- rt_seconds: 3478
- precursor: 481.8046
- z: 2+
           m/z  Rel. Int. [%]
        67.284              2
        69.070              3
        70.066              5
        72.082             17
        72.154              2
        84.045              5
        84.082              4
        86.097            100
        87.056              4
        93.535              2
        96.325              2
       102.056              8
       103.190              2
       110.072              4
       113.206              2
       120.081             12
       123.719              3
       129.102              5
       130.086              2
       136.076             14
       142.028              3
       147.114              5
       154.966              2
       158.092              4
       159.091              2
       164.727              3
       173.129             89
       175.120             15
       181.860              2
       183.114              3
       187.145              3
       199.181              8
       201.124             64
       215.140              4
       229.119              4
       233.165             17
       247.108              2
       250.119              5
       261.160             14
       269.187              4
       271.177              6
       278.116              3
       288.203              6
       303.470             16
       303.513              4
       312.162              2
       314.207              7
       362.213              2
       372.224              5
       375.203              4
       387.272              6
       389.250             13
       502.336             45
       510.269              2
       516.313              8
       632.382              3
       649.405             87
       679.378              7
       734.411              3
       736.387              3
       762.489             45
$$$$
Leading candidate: SLIFITLR (very high)
Modified residues: none | Molecular formula: C46H79N11O11 | Mass error: -1.5 ppm | Matched intensity: 74% | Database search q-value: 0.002 | Residues the ladder does not order: S1-L2
What each peak is:
mz,ion
86.097,L/I immonium
120.081,F immonium
158.092,y(1)-NH3
173.129,a(2)
175.120,y(1)
183.114,b(2)-H2O
187.145,int. IT-CO
201.124,b(2)
215.140,int. IT
233.165,int. IF-CO
261.160,int. IF
271.177,y(2)-NH3
288.203,y(2)
314.207,b(3)
372.224,y(3)-NH3
389.250,y(3)
502.336,y(4)
632.382,y(5)-NH3
649.405,y(5)
762.489,y(6)

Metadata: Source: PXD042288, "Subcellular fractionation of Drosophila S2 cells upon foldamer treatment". Source organism: Drosophila melanogaster. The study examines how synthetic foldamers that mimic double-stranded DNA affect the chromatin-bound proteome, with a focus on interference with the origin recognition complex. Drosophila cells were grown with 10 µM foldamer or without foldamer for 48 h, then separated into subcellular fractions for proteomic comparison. Experimental condition: material: cultured cells; medium: Schneider's Drosophila medium; time: 48 h. Digest: trypsin. Instrument and fragmentation method: Q Exactive HF, HCD.